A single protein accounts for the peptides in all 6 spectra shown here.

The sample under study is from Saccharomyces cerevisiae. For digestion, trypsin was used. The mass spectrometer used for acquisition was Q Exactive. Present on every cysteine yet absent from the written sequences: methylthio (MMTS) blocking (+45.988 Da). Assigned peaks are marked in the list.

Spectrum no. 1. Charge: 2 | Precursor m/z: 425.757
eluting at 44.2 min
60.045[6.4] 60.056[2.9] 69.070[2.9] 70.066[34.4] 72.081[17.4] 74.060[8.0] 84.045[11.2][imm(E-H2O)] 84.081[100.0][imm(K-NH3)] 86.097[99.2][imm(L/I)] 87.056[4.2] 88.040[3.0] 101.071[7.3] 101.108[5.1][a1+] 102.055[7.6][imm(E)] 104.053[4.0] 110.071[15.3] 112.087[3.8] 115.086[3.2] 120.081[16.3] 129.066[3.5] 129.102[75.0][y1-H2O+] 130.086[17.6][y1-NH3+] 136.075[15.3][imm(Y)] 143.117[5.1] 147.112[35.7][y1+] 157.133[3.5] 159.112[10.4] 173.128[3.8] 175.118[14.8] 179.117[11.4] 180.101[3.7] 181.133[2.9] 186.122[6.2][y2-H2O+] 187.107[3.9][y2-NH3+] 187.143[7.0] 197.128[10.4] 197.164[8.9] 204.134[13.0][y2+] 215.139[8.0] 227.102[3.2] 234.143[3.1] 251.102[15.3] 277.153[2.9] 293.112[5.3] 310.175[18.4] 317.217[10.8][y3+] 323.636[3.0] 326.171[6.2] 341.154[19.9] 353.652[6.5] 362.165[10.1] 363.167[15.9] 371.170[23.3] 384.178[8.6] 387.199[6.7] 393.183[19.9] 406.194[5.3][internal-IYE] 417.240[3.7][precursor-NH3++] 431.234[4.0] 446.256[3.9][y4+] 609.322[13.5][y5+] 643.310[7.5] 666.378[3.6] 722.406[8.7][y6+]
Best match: KIYEIGK
Confidence: high, 99%

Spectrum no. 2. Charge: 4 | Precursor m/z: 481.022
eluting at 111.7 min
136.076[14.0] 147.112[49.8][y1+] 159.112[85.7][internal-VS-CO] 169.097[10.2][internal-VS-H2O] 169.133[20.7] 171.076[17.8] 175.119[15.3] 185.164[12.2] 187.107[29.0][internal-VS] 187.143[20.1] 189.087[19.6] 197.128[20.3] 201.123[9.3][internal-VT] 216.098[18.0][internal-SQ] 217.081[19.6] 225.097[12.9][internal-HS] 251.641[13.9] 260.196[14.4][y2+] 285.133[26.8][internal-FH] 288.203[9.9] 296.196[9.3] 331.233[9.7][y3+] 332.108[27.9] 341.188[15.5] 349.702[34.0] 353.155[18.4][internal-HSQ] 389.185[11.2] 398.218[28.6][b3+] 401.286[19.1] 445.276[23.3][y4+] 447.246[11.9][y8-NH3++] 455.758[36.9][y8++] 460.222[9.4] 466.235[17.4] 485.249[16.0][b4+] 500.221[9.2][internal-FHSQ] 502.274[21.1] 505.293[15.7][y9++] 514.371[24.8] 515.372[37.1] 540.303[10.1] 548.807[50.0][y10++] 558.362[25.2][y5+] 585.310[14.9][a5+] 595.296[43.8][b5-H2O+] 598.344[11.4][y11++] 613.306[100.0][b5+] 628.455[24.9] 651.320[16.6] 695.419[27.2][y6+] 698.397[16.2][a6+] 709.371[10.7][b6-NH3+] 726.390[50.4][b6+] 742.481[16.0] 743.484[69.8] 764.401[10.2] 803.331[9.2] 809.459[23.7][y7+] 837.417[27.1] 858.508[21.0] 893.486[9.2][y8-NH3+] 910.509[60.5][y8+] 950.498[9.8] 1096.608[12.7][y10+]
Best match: LFHSQIVSVTNHLNALK
Confidence: high, 99%
Likely co-fragmented peptide: TDDLLLIR, 2+, precursor 479.78. Ions: y1+ 175.119, b2+ 217.081, y2+ 288.203, b3+ 332.108, y3+ 401.286, y4+ 514.371, y6+ 742.481

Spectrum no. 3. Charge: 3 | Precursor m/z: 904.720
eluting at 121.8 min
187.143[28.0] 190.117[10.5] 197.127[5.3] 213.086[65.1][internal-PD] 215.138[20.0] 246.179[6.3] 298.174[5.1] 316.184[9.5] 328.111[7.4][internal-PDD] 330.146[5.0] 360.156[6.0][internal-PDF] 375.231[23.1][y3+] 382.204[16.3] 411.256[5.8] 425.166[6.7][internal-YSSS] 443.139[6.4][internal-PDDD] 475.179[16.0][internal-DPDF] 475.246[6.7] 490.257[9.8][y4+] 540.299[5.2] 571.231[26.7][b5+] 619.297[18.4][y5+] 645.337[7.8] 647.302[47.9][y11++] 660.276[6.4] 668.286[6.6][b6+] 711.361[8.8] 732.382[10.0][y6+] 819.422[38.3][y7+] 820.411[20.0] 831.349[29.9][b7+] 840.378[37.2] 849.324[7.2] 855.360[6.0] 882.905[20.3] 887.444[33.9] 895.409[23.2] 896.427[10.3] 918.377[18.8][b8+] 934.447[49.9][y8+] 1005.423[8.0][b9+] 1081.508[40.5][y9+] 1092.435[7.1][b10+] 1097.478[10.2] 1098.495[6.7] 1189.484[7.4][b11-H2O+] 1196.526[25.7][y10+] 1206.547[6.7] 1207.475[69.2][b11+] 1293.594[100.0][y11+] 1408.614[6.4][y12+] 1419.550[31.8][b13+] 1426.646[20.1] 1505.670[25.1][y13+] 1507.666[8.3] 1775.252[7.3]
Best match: KPDDDPYSSSDPDPDFDSLEDSLR
Confidence: high, 99%

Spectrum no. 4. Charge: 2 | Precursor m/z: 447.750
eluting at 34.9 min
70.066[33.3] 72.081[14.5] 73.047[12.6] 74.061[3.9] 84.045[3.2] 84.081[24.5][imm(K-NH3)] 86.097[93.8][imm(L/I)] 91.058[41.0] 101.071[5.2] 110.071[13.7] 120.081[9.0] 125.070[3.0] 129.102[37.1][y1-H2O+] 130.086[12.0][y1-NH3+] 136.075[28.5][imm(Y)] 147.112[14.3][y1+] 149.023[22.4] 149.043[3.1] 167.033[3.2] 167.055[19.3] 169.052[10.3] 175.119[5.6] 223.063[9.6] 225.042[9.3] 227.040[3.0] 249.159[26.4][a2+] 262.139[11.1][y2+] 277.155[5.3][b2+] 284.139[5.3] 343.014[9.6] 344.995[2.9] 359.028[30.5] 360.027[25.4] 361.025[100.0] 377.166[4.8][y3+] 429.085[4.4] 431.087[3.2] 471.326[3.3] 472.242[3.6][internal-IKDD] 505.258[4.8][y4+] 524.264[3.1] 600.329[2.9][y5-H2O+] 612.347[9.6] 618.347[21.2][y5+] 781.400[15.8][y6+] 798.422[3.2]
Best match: IYIKDDK
Confidence: high, 99%

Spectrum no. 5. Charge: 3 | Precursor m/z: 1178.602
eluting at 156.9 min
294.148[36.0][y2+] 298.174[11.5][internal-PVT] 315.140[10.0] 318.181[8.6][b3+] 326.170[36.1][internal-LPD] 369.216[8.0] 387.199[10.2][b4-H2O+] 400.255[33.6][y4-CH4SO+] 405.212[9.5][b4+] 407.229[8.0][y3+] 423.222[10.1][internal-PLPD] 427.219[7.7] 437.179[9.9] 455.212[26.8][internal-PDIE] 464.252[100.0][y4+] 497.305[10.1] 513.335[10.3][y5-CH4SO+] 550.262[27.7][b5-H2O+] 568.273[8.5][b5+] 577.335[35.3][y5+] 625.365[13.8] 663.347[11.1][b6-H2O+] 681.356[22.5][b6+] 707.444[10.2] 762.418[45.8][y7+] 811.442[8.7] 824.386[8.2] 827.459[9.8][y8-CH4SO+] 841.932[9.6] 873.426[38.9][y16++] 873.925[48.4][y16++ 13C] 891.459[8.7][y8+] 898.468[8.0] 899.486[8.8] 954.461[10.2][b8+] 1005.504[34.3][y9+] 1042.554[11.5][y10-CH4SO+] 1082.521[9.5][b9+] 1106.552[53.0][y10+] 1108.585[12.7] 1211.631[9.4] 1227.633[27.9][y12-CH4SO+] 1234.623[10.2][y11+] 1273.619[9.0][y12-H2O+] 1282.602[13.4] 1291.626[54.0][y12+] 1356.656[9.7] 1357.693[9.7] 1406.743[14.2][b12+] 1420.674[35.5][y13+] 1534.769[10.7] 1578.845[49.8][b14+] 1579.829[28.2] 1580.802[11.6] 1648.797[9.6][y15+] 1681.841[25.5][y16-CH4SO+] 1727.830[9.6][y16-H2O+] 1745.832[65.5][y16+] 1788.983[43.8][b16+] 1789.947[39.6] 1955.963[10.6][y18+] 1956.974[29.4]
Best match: GFLSYLSWQKPVTAPLPDIEGQTNEGQIGLM[+15.9949]K
Confidence: high, 99%

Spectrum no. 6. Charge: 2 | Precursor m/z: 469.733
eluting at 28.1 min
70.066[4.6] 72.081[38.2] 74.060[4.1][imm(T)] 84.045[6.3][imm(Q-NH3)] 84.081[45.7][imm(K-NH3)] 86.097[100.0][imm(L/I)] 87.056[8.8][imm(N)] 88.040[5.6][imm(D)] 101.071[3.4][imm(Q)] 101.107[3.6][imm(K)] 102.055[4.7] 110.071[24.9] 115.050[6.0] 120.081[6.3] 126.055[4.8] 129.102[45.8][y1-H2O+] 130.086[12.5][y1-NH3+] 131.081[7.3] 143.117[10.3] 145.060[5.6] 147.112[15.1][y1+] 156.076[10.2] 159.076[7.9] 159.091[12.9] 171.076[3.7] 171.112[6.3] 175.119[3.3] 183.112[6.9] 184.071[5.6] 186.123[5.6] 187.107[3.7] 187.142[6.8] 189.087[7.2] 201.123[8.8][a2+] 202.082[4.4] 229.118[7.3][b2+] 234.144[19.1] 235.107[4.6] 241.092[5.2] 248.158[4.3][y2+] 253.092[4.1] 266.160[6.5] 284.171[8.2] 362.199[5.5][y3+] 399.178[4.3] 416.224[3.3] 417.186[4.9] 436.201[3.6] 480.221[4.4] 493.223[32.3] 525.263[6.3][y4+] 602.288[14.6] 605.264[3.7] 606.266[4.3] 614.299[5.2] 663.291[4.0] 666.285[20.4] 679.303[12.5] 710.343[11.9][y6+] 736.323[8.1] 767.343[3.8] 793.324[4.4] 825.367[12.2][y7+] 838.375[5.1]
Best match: LDGQYNTK
Confidence: high, 99%

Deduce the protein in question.
Mitofusin FZO1 (FZO1, P38297).

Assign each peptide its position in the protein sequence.
LDGQYNTK (142-149), LFHSQIVSVTNHLNALK (164-180), IYIKDDK (288-294), KPDDDPYSSSDPDPDFDSLEDSLR (430-453), KIYEIGK (597-603), GFLSYLSWQKPVTAPLPDIEGQTNEGQIGLMK (649-680).

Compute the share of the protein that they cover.
Together they cover 95 out of 855 residues (11%).